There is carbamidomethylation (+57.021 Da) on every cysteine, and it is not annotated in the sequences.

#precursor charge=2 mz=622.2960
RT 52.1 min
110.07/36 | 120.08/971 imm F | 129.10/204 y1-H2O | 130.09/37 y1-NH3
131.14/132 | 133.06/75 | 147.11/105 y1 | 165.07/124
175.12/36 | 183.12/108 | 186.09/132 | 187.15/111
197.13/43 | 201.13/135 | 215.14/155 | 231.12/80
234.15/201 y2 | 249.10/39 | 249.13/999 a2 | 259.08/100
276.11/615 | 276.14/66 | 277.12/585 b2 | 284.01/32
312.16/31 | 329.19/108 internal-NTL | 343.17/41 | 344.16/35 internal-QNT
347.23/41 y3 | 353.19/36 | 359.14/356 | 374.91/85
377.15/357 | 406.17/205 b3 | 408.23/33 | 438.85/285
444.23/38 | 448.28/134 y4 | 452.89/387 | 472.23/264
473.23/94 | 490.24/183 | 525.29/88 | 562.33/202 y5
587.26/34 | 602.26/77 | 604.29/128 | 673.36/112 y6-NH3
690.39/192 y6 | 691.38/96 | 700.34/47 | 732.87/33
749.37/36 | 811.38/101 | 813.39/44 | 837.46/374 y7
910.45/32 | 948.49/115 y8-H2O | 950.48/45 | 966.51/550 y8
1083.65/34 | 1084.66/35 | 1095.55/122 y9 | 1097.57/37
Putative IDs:
* FEEFQNTLSK selected as M+1 [good, 90%]
Modifications: none; Monoisotopic mass: 1241.5928 Da; Explained intensity: 51%; Protein match: Alpha-taxilin (TXLNA, P40222); Residues: 394-403; Organism: Homo sapiens; Neutral mass: 1242.577 Da (M+1 peak); Order taken from the database: none

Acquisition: The sample comes from Homo sapiens. Proteins were subjected to digestion with trypsin. MS2 fragmentation method: HCD.